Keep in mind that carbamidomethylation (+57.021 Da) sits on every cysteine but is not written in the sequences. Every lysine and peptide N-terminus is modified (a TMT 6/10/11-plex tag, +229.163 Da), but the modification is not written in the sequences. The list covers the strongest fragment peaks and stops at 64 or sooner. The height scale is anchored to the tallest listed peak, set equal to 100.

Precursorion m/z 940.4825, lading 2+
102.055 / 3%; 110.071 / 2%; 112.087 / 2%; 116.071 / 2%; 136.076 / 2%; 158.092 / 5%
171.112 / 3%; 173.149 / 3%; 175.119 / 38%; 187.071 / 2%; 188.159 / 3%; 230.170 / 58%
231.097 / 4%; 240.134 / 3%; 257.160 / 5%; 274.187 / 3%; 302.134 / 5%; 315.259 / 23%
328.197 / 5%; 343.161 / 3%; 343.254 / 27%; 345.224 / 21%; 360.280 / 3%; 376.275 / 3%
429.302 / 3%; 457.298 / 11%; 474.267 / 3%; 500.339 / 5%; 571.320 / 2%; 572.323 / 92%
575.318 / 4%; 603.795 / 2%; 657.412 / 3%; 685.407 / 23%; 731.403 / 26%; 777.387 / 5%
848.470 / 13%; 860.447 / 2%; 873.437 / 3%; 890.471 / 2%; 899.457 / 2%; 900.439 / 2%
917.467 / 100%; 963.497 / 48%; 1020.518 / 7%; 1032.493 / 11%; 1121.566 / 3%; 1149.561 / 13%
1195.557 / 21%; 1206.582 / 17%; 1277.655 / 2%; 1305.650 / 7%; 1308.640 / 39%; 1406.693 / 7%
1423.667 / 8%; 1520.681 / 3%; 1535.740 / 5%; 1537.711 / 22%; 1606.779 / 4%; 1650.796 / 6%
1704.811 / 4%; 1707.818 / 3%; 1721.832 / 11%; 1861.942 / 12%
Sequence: INDIYDGEGVTEAVR (prob. 99%)
Modifications: only the fixed ones
Error: -1.2 ppm
Share of listed intensity explained: 90%
From protein: Phosphopentomutase (deoB, P63925)
Taxon: Staphylococcus aureus
Precursor neutral mass: 1878.950 Da
Order taken from the database: none
What each peak is:
mz,ion
102.055,immonium E
112.087,immonium R-NH3
136.076,immonium Y
158.092,y1-NH3
171.112,int AV
175.119,y1
187.071,int GE
230.170,cleaved tag
231.097,int TE
257.160,y2-NH3
274.187,y2
302.134,int TEA
315.259,a1
328.197,y3-NH3
343.161,int NDI
343.254,b1
345.224,y3
429.302,a2
457.298,b2
474.267,y4
572.323,b3
575.318,y5
657.412,a4
685.407,b4
731.403,y7
848.470,b5
860.447,y8
899.457,y9-H2O
900.439,y9-NH3
917.467,y9
963.497,b6
1020.518,b7
1032.493,y10
1121.566,a8
1149.561,b8
1195.557,y11
1206.582,b9
1277.655,a10
1305.650,b10
1308.640,y12
1406.693,b11
1423.667,y13
1520.681,y14-NH3
1535.740,b12
1537.711,y14
1606.779,b13

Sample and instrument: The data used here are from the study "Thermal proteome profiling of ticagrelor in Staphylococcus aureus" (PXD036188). Sample from Staphylococcus aureus. Recorded for this sample: tmt mix: ticagrelor doses and temperatures (2D thermal proteome profiling). Peptides were generated by digestion with trypsin. Instrument = Q Exactive.